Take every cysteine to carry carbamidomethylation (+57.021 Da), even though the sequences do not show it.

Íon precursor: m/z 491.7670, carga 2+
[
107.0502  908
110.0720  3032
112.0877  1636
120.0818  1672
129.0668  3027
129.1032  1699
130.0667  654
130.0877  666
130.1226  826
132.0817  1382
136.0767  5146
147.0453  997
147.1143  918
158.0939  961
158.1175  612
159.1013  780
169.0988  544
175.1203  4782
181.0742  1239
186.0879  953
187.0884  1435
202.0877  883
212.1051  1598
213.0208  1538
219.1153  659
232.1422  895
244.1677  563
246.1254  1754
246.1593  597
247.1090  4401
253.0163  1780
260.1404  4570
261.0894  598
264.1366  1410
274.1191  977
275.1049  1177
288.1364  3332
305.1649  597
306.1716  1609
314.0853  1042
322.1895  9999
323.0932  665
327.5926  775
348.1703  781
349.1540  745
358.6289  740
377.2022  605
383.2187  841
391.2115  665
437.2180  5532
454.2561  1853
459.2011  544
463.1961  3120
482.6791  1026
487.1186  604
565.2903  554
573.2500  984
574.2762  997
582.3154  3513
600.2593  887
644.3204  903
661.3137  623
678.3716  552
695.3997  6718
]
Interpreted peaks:
175.1203: y1 +R
246.1593: y2 +A
383.2187: y3 +H
454.2561: y4 +A
582.3154: y5 +Q
695.3997: y6 +L
288.1364: b2 +TW
158.0939: y1-NH3
219.1153: y4-NH3^2
565.2903: y5-NH3
678.3716: y6-NH3
260.1404: a2
110.0720: imm(H)
112.0877: imm(R-NH3)
Putative IDs:
1. TWLQAHAR (99%)
Modified residues: none
Elemental formula: C44H67N15O11
Calculated monoisotopic mass: 981.5144 Da
Matched intensity: 31%
Backbone bonds with an ion: 6 of 7
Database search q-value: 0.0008
Protein match: Dipeptidyl peptidase 3 (101739960, A0A8R1WH64)
Residues: 603-610
Species: Bombyx mori
Neutral mass: 981.519 Da
Stretches of unproven order: T1-W2

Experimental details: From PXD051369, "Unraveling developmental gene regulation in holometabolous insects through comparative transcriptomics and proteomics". Sampled organism(s): Bombyx mori. Sample conditions: material: whole animal; time: egg, freshly laid (white); stage: egg. Digestion of the proteins employed trypsin. Spectra were recorded on Orbitrap Exploris 480 using HCD fragmentation.